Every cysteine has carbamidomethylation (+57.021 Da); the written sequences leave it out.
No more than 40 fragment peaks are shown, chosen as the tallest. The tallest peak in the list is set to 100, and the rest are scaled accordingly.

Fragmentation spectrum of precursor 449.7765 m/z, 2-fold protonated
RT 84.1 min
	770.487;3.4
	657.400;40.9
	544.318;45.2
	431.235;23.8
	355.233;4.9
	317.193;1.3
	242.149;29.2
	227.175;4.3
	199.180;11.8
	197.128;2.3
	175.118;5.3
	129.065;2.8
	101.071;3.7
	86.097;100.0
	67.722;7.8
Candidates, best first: {"GAILINAAR": "98%"}
PTMs: none | Theoretical neutral mass: 897.5396 Da | Mass error: -1.3 ppm
Annotated peaks:
86.10 → immonium L/I
544.32 → y5
657.40 → y6
242.15 → b3
431.24 → y4
199.18 → int(IL-28)
175.12 → y1
355.23 → b4
227.18 → int(IL)
101.07 → a2
770.49 → y7
129.07 → b2
317.19 → y3

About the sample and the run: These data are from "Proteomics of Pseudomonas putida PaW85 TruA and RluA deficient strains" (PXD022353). Sample species: Pseudomonas putida KT2440. Recorded for this sample: strain: PaW85 (KT2440 isogenic); material: whole cells; genotype: rluA deletion; medium: M9 glucose + casamino acids; time: mid-log phase. Digestion: trypsin. The experiment used LTQ Orbitrap XL as its mass spectrometer.